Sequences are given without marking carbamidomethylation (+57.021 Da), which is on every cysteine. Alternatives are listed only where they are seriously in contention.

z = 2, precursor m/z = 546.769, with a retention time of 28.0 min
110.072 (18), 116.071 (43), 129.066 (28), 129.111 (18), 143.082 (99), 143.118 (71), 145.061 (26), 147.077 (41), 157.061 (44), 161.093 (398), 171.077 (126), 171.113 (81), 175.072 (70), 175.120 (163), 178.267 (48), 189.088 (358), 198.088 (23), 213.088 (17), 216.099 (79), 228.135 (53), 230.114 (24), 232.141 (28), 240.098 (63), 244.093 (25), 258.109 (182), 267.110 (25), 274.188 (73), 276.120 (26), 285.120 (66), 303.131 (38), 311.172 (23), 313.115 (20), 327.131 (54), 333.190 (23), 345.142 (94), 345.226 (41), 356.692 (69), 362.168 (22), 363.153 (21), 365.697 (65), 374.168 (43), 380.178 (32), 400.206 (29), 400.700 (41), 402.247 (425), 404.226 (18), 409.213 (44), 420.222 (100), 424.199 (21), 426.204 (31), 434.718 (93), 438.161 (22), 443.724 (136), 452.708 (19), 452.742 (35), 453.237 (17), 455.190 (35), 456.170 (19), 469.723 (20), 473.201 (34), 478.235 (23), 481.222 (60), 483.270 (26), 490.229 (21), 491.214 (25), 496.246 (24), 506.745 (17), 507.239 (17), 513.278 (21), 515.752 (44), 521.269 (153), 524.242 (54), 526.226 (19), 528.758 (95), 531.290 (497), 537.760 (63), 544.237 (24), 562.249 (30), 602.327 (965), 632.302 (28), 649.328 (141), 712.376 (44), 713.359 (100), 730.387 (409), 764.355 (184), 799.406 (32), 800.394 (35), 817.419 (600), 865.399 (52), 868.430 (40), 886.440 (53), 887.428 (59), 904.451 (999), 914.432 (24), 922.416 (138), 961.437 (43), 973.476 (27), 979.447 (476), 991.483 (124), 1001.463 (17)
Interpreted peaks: 175.120 (y1), 274.188 (y2), 345.226 (y3), 402.247 (y4), 531.290 (y5), 602.327 (y6), 730.387 (y7), 365.697 (y7^2), 817.419 (y8), 409.213 (y8^2), 904.451 (y9), 991.483 (y10), 496.246 (y10^2), 189.088 (b2), 276.120 (b3), 363.153 (b4), 491.214 (b5), 562.249 (b6), 513.278 (y5-H2O), 712.376 (y7-H2O), 713.359 (y7-NH3), 356.692 (y7-H2O^2), 799.406 (y8-H2O), 800.394 (y8-NH3), 400.206 (y8-H2O^2), 400.700 (y8-NH3^2), 886.440 (y9-H2O), 887.428 (y9-NH3), 443.724 (y9-H2O^2), 973.476 (y10-H2O), 171.077 (b2-H2O), 258.109 (b3-H2O), 345.142 (b4-H2O), 473.201 (b5-H2O), 544.237 (b6-H2O), 161.093 (a2), 537.760 (parent-H2O^2), 129.066 (internal GA), 143.118 (internal AV-CO), 147.077 (internal SS-CO), 157.061 (internal SS-H2O), 171.113 (internal AV), 175.072 (internal SS), 198.088 (internal SQ-H2O), 216.099 (internal SQ), 228.135 (internal GAV), 285.120 (internal SSQ-H2O), 303.131 (internal SSQ), 374.168 (internal SSQA)
Likeliest peptide: TSSSQAEGAVR
Probability: 0.99
PTMs: none
Theoretical neutral mass: 1091.5207 Da
Intensity explained: 72%
Protein match: Glutamate synthase small subunit protein (gltD, Q2K4B5)
Residues: 344-354

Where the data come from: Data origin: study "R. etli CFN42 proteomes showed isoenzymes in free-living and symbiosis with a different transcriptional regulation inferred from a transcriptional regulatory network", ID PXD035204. This one is from Rhizobium etli CFN 42. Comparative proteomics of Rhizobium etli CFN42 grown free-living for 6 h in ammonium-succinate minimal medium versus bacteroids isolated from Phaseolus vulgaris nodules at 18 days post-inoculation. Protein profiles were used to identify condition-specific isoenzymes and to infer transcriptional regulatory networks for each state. Conditions of this sample: strain: CFN42; material: free-living cells; setting: free-living culture; time: 6 h growth; medium: minimal medium with ammonium chloride and succinate. enzyme=trypsin. The peptide ions were fragmented by HCD; the mass spectrometer was LTQ.